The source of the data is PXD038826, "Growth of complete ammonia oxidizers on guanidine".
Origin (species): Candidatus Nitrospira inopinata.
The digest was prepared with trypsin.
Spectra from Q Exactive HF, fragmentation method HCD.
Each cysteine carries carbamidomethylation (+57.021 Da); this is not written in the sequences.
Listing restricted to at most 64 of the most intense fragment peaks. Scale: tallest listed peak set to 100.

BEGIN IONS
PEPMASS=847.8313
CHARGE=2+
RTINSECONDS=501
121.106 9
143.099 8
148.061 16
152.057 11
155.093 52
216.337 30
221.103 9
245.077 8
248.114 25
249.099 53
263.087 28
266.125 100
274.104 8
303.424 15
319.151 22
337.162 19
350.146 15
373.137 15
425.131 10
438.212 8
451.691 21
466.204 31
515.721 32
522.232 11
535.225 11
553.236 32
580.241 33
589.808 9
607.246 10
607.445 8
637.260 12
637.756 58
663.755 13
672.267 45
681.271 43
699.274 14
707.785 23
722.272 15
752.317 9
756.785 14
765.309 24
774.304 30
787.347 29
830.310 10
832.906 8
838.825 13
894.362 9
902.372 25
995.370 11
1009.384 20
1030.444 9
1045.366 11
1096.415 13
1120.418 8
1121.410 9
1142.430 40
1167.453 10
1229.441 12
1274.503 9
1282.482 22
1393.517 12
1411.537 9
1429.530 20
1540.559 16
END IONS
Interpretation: HQAESPHDQEDSADE (very high, 99%)
Modified residues: none | Molecular formula: C66H95N21O32 | Calculated monoisotopic mass: 1693.6452 Da | Bonds covered: 13 of 14 | Protein: Putative Cytochrome c (Modular protein) (NITINOP_0633, A0A0S4KQZ8) | Location: 164-178 | Neutral mass: 1693.648 Da | Order not shown by the fragments: H1-Q2
Interpreted peaks:
148.061 y1+
263.087 y2+
1045.366 y9+
1142.430 y10+
1429.530 y13+
266.125 b2+
337.162 b3+
466.204 b4+
553.236 b5+
787.347 b7+
902.372 b8+
451.691 b8++
515.721 b9++
580.241 b10++
1274.503 b11+
637.756 b11++
681.271 b12++
774.304 b14++
245.077 y2-H2O+
1540.559 y14-NH3+
248.114 b2-H2O+
249.099 b2-NH3+
319.151 b3-H2O+
535.225 b5-H2O+
672.267 b12-H2O++
707.785 b13-H2O++
438.212 a4+
838.825 precursor-H2O++
274.104 internal-DSA
350.146 internal-PHD
373.137 internal-DQE
607.246 internal-PHDQE
722.272 internal-PHDQED